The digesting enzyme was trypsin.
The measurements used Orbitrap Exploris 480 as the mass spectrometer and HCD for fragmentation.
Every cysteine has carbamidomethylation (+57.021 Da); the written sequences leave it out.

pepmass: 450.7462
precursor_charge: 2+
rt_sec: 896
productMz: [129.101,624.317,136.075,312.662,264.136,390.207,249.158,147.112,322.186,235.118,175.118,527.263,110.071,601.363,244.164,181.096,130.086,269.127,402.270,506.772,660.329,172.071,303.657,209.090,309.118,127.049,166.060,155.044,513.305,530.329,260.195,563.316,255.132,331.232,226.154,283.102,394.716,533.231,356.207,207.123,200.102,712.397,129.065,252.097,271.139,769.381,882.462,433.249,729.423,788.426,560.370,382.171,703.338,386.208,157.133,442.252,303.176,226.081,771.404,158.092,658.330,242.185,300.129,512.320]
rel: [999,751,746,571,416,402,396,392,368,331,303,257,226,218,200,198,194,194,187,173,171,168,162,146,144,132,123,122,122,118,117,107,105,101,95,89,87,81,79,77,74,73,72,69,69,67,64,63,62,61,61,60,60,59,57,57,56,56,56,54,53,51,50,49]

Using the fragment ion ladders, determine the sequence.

The neutral mass of the precursor (m/z 450.7462, 2+) is 899.478 Da.

y series, C-terminal end first, starting from the mass of water plus a proton (19.018):
y1 147.112: +128.094 = K
y2 260.195: +113.083 = L/I
y3 331.232: +71.037 = A
y4 402.270: +71.038 = A
y5 530.329: +128.059 = Q
y6 601.363: +71.034 = A
y7 729.423: +128.060 = Q
Last y ion to whole peptide (MH+): 171.06 = a gap that fits G + N (order open)

b-ion series, N-terminus onward, starting at 1.007 (a proton):
b2 172.071: +171.064 = a gap that fits G + N (order open)
b3 300.129: +128.058 = Q

What the steps support is [171.064 Da]QAQAALK; they leave the rest open. L stands for leucine or isoleucine, which have the same mass.

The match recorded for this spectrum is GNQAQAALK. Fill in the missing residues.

Gap 171.064 -> GN (171.064)
The whole peptide comes to 899.482 Da, against 899.478 measured.

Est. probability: 0.99
Peak annotations: 147.112 = y1+ +K | 260.195 = y2+ +L | 331.232 = y3+ +A | 402.270 = y4+ +A | 530.329 = y5+ +Q | 601.363 = y6+ +A | 729.423 = y7+ +Q | 172.071 = b2+ +GN | 300.129 = b3+ +Q | 129.101 = y1-H2O+ | 130.086 = y1-NH3+ | 242.185 = y2-H2O+ | 513.305 = y5-NH3+ | 712.397 = y7-NH3+ | 155.044 = b2-NH3+ | 283.102 = b3-NH3+